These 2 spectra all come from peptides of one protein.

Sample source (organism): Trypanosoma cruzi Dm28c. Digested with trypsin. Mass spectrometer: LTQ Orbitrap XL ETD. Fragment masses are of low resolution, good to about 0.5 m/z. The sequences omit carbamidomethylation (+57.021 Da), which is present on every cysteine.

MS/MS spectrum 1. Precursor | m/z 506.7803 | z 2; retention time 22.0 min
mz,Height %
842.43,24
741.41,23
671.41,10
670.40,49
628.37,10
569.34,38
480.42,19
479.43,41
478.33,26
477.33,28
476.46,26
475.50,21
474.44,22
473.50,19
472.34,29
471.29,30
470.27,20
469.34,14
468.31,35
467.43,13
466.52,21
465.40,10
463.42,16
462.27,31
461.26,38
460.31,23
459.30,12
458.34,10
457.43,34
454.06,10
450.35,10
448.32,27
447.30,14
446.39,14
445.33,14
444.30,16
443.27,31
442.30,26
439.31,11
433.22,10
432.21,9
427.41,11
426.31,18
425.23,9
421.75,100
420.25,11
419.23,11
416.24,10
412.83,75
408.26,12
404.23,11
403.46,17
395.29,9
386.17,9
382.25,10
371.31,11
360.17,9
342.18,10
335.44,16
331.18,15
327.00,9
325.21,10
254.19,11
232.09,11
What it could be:
1) VATATTHVGR | very strong
Marked peaks:
m/z 232.09: y2
m/z 254.19: b3-H2O
m/z 325.21: b4-H2O
m/z 331.18: y3
m/z 421.75: y8^2
m/z 457.43: y9^2
m/z 468.31: y4
m/z 469.34: y4 isotope
m/z 569.34: y5
m/z 670.40: y6
m/z 671.41: y6 isotope
m/z 741.41: y7
m/z 842.43: y8

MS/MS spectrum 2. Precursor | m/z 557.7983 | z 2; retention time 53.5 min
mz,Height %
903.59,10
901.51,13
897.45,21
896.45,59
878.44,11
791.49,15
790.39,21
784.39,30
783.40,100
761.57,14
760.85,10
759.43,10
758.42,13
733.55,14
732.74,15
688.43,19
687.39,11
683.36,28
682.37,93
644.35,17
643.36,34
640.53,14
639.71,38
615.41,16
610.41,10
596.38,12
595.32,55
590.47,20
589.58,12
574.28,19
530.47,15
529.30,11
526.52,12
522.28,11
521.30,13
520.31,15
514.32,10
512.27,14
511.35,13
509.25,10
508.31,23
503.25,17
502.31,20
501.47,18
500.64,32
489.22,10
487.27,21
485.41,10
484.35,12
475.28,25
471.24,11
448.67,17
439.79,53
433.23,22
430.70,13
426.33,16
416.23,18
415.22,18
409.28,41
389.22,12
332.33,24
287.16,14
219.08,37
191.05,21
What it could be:
1) FALTSSVFSR | very strong
Marked peaks:
m/z 191.05: a2
m/z 219.08: b2
m/z 332.33: b3
m/z 409.28: y3
m/z 415.22: b4-H2O
m/z 433.23: b4
m/z 484.35: y9^2
m/z 502.31: b5-H2O
m/z 508.31: y4
m/z 509.25: y4 isotope
m/z 520.31: b5
m/z 595.32: y5
m/z 596.38: y5 isotope
m/z 682.37: y6
m/z 683.36: y6 isotope
m/z 688.43: b7-H2O
m/z 783.40: y7
m/z 784.39: y7 isotope
m/z 878.44: y8-H2O
m/z 896.45: y8
m/z 897.45: y8 isotope

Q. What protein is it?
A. Aldehyde dehydrogenase (TCDM_02189, V5BWK8).

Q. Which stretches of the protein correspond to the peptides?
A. VATATTHVGR (209-218), FALTSSVFSR (441-450).

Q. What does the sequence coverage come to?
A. Out of 593 residues, 20; that is 3%.